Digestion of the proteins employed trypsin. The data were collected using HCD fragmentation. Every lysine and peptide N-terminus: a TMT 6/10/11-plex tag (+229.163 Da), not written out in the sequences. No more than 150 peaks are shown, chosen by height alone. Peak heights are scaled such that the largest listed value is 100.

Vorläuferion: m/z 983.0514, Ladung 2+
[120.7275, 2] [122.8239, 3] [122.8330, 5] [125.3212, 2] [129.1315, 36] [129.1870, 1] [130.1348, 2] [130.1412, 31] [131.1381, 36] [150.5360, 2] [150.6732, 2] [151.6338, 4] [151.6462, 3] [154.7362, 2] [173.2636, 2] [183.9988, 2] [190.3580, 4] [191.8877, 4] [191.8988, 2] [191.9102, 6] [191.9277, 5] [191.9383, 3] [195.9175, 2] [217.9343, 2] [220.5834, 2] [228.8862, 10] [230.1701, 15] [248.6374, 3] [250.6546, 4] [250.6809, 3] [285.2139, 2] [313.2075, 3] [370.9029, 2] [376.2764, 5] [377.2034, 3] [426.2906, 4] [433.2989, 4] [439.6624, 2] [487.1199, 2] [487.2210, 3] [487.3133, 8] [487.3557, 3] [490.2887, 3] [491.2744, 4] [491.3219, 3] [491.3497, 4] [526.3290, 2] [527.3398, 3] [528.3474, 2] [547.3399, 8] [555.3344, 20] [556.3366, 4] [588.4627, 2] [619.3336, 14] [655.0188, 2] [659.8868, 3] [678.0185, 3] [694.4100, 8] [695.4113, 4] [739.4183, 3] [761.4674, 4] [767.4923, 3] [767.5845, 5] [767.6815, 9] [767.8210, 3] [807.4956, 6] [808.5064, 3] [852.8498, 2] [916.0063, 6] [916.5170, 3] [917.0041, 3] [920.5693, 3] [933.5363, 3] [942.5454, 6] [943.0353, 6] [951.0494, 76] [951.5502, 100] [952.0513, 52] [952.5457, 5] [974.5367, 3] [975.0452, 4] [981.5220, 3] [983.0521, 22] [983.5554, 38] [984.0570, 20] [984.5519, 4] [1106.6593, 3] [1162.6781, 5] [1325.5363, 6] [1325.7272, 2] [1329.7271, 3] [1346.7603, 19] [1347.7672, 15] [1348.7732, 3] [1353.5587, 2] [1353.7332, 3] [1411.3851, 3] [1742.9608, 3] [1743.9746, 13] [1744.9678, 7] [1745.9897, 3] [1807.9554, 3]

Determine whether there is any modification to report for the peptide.
Yes, the peptide has oxidation on M1.

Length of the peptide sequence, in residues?
14 amino acid residues.

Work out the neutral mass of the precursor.
1964.088 Da; that is (m/z − 1.00728) times 2.

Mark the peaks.
376.28 is y1 +K; 433.30 is y2 +G; 547.34 is y3 +N; 694.41 is y4 +F; 807.50 is y5 +L; 920.57 is y6 +I; 1162.68 is y9 +GGQ; 1346.76 is y11 +PS; 377.20 is b1 +M(ox); 490.29 is b2 +L; 619.33 is b3 +E; 1329.73 is y11-17; 426.29 is b2-64; 555.33 is b3-64; 739.42 is b5-64; 981.52 is b8-64; 951.05 is precursor-64(2+); 974.54 is precursor-17(2+); 983.05 is precursor(2+); 230.17 is tag ion; 129.13 is reporter; 130.13 is reporter; 130.14 is reporter; 131.14 is reporter; 556.34 is b3-64 13C; 695.41 is y4 13C; 808.51 is y5 13C; 951.55 is precursor-64(2+) 13C; 952.05 is precursor-64(2+) 13C2; 952.55 is precursor-64(2+) 13C3; 975.05 is precursor-17(2+) 13C; 983.56 is precursor(2+) 13C; 984.06 is precursor(2+) 13C2; 984.55 is precursor(2+) 13C3; 1347.77 is y11 13C; 1348.77 is y11 13C2

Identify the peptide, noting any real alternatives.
{"M(ox)LEPSGGQILFNGK": "very high, 99%"}

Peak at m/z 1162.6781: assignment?
You are looking at y9 at m/z 1162.6781, which corresponds to the last 9 residues (GGQILFNGK), charge 1+.

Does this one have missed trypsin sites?
No missed sites.